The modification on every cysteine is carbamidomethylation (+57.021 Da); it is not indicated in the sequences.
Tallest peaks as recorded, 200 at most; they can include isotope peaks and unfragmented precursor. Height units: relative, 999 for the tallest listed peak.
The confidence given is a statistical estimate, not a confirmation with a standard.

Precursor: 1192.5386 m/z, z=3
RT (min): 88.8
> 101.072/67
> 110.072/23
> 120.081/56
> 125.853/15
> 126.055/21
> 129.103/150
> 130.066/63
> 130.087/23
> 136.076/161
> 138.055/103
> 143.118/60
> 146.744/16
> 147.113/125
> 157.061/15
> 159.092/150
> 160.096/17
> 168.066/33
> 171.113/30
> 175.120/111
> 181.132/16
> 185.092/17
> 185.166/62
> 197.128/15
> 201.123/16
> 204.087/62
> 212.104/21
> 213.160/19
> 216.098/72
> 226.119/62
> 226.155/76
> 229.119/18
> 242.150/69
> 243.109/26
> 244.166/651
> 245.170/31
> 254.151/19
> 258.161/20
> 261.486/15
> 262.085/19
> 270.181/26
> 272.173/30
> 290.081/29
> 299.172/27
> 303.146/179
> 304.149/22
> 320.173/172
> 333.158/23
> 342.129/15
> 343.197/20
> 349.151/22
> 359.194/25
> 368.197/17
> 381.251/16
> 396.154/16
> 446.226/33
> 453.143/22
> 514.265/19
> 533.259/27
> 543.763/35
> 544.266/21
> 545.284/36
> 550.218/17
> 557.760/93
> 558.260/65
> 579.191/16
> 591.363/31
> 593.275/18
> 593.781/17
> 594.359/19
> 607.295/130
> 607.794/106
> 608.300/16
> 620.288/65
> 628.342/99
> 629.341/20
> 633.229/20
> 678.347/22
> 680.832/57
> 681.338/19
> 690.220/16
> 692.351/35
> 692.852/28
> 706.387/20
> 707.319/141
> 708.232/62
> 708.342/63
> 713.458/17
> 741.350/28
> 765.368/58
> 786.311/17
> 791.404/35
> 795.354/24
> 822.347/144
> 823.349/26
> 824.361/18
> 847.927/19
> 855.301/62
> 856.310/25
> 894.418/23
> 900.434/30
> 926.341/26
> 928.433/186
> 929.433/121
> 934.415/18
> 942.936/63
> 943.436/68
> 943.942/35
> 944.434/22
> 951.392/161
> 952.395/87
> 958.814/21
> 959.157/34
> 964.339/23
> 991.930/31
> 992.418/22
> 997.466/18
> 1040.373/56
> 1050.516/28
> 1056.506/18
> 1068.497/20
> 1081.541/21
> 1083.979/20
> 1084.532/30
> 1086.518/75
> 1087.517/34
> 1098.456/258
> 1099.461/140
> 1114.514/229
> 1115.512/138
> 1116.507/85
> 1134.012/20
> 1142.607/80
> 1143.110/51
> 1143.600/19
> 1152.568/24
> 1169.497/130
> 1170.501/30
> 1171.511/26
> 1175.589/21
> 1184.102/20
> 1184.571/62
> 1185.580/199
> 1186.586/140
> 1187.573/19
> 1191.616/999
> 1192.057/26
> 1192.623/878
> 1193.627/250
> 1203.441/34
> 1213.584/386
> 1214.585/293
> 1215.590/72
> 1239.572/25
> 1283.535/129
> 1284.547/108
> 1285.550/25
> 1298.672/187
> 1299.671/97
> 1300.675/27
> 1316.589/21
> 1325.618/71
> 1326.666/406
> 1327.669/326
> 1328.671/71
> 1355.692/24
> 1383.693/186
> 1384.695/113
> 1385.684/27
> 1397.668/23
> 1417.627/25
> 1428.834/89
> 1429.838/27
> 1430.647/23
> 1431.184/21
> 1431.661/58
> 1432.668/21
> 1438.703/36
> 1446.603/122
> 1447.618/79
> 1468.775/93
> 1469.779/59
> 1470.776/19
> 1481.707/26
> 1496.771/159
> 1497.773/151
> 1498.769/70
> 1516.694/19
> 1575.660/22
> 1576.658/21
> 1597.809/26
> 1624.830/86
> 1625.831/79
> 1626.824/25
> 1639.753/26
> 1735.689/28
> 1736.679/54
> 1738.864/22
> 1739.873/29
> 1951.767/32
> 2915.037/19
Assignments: 101.072: imm. Q | 120.081: imm. F | 129.103: y1-H2O | 130.087: y1-NH3 | 136.076: imm. Y | 143.118: IG-CO internal | 147.113: y1 | 159.092: imm. W | 160.096: imm. W M+1 | 171.113: IG internal | 185.166: VI-CO internal | 213.160: VI internal | 216.098: NT internal | 226.119: PQ internal | 226.155: y2-H2O | 242.150: LQ internal | 243.109: QN internal | 244.166: y2 | 245.170: y2 M+1 | 262.085: TC internal | 270.181: VIG internal | 290.081: CE internal | 299.172: GLQ internal | 303.146: b2-NH3 | 304.149: b2-NH3 M+1 | 320.173: b2 | 333.158: NAF internal | 349.151: QYG internal | 359.194: y3 | 446.226: y4 | 453.143: CEY internal | 533.259: y5 | 545.284: b4 | 557.760: b8++ | 558.260: b8++ M+1 | 607.295: b9++ | 607.794: b9++ M+1 | 608.300: b9++ M+2 | 620.288: y6 | 692.351: b11++ | 692.852: b11++ M+1 | 707.319: y7 | 708.342: b5 | 765.368: b6 | 795.354: PQYGYW internal | 822.347: y8 | 823.349: y8 M+1 | 900.434: a7 | 928.433: b7 | 929.433: b7 M+1 | 951.392: y9 | 952.395: y9 M+1 | 1086.518: a8 | 1087.517: a8 M+1 | 1098.456: y10 | 1099.461: y10 M+1 | 1114.514: b8 | 1115.512: b8 M+1 | 1116.507: b8 M+2 | 1169.497: y11 | 1170.501: y11 M+1 | 1171.511: y11 M+2 | 1185.580: a9 | 1186.586: a9 M+1 | 1213.584: b9 | 1214.585: b9 M+1 | 1215.590: b9 M+2 | 1283.535: y12 | 1284.547: y12 M+1 | 1285.550: y12 M+2 | 1298.672: a10 | 1299.671: a10 M+1 | 1300.675: a10 M+2 | 1326.666: b10 | 1327.669: b10 M+1 | 1328.671: b10 M+2 | 1355.692: a11 | 1383.693: b11 | 1384.695: b11 M+1 | 1446.603: y13 | 1447.618: y13 M+1 | 1468.775: a12 | 1469.779: a12 M+1 | 1470.776: a12 M+2 | 1496.771: b12 | 1497.773: b12 M+1 | 1498.769: b12 M+2 | 1575.660: y14 | 1576.658: y14 M+1 | 1624.830: b13 | 1625.831: b13 M+1 | 1626.824: b13 M+2 | 1735.689: y15 | 1736.679: y15 M+1 | 1738.864: b14 | 1739.873: b14 M+1
Leading candidate: YRPQYGYWVIGLQNTCEYNAFEDSSSSDPK picked at isotope +1 (0.80) or YRPQYGYWVIGLQN[+0.9840]TCEYNAFEDSSSSDPK (0.10)
Either deamidation, or the instrument picked a heavier isotope.
Protein match: E3 ubiquitin-protein ligase TRIM22 (TRIM22, Q8IYM9) | Protein's organism: Homo sapiens | Precursor neutral mass: 3574.594 Da (M+1 peak)

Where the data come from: The sample under study is from Homo sapiens. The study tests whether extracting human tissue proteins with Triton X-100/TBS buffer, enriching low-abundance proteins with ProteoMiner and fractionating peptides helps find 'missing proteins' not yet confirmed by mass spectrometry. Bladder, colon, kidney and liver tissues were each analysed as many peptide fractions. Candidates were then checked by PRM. Recorded for this sample: material: bladder tissue; method: LC-MS/MS, Q Exactive HF. Proteins were cut into peptides with trypsin. The technique used to fragment the peptides was HCD.